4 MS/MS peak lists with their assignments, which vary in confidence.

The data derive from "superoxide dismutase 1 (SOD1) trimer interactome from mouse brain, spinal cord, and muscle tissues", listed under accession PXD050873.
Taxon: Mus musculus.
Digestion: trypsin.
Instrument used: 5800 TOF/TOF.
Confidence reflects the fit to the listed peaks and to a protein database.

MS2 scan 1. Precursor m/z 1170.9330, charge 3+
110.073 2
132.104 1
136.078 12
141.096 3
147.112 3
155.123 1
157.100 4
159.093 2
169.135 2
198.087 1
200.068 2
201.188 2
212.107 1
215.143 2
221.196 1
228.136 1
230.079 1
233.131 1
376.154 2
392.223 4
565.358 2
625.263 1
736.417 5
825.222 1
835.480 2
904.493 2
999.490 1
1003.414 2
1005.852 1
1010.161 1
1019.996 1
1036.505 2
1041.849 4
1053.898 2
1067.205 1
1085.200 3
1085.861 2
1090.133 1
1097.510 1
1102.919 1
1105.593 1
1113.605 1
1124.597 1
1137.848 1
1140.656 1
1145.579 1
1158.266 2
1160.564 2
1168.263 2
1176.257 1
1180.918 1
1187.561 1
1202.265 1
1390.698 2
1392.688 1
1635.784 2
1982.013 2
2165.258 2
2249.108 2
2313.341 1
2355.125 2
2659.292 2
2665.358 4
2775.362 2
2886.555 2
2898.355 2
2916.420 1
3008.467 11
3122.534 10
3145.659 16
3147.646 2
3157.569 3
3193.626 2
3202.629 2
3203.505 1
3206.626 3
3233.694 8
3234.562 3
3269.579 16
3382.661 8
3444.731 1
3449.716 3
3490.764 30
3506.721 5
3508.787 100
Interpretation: NYSPYYNTIDDLK(itraq8)DQIVDLTVGNNK(itraq8) - tentative
Fragment matches:
- 565.358: y_2
- 736.417: y_4
- 835.480: y_5
- 2165.258: y_14
- 1140.656: y_15^2+
- 2886.555: y_20
- 3233.694: y_23
- 625.263: b_5
- 1003.414: b_8
- 2775.362: b_21
- 2659.292: b_20-NH3
- 136.078: Y immonium

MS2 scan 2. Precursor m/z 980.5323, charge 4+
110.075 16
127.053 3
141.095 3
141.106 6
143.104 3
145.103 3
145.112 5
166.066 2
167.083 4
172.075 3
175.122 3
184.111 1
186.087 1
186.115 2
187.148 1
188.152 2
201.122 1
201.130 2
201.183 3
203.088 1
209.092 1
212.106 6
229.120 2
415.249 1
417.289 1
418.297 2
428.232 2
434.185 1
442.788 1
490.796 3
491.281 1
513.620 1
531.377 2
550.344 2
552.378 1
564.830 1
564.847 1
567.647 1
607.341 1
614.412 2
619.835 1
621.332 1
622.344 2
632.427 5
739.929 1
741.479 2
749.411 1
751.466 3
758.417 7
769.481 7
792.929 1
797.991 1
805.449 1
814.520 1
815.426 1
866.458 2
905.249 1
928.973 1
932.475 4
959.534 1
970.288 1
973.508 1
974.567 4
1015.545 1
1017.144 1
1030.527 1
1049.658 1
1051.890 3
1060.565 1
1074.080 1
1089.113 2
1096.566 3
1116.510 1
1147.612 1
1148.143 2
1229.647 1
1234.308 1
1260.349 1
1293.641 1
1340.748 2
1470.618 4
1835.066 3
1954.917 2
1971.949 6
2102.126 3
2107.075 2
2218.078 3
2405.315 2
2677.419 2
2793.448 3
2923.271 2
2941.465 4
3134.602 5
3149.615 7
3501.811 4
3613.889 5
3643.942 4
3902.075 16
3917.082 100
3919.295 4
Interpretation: (itraq8)-IITHPNFN(deam)GNTLDNDIMLIK(itraq8)LSSPATLNSR - tentative; (itraq8)-IITHPN(deam)FNGNTLDNDIMLIK(itraq8)LSSPATLNSR - speculative; (itraq8)-IITHPNFNGN(deam)TLDNDIMLIK(itraq8)LSSPATLNSR - speculative
Fragment matches for the leading candidate:
- 175.122: y_1
- 758.417: y_7
- 932.475: y_9
- 1835.066: y_14
- 974.567: y_15^2+
- 1089.113: y_17^2+
- 2405.315: y_19
- 2677.419: y_22
- 1096.566: y_27^3+
- 3501.811: y_29
- 418.297: b_1
- 531.377: b_2
- 632.427: b_3
- 769.481: b_4
- 490.796: b_6^2+
- 928.973: b_14^2+
- 1971.949: b_15
- 614.412: b_3-H2O
- 751.466: b_4-H2O
- 805.449: b_12-H2O^2+
- 1954.917: b_15-NH3

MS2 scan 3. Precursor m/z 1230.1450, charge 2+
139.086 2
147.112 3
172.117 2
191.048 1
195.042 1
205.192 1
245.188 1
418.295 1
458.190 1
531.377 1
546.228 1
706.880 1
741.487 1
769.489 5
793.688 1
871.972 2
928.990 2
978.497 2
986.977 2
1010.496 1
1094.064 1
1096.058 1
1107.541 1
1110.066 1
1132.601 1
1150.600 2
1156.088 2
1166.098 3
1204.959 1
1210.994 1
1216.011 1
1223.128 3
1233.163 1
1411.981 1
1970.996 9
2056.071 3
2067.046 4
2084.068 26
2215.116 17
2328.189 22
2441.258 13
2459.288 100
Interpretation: (itraq8)-IITHPNFNGNTLDNDIMLI - good
Cleavage: one end was not made by the enzyme
Fragment matches:
- 245.188: y_2
- 418.295: b_1
- 531.377: b_2
- 769.489: b_4
- 706.880: b_10^2+
- 1970.996: b_15
- 2084.068: b_16
- 2215.116: b_17
- 2328.189: b_18
- 2067.046: b_16-NH3
- 1156.088: b_18-NH3^2+
- 741.487: a_4
- 2056.071: a_16
- 2459.288: p
- 458.190: internal LDND

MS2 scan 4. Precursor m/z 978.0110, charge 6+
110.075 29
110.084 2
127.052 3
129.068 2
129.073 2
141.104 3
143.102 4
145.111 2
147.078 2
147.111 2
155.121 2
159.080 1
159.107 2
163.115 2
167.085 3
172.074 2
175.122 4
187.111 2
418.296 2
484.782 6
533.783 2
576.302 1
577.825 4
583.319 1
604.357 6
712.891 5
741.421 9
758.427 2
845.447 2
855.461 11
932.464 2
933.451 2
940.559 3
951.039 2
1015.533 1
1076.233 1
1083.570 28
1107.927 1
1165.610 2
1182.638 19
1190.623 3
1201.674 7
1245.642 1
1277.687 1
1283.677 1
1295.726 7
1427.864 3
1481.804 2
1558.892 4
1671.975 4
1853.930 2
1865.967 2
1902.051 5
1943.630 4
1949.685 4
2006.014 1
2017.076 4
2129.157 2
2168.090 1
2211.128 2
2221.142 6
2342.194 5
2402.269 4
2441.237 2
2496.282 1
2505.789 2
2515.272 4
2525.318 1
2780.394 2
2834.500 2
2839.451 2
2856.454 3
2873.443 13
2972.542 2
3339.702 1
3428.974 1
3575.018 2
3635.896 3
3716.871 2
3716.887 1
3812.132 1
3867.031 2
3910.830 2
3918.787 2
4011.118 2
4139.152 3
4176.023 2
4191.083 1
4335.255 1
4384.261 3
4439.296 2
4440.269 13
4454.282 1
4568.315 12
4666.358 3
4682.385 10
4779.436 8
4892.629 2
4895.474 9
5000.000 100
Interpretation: (itraq8)-LTAFEEAIPK(itraq8)SFMISADMAHAVHPNYSDK(itraq8)HEENHRPLFHK(itraq8) picked at isotope +1 - tentative; (itraq8)-PQM(ox)NK(itraq8)DC(cam)LLLPGEVEQDISTSVPSYDPSVDLPLTSEVRPK(itraq8)PAVGR - speculative
Fragment matches for the leading candidate:
- 1481.804: y_9
- 741.421: y_9^2+
- 583.319: y_11^3+
- 2342.194: y_32^2+
- 418.296: b_1
- 1182.638: y_14-H2O^2+
- 4568.315: y_31-H2O
- 4666.358: y_32-NH3
- 4779.436: y_33-NH3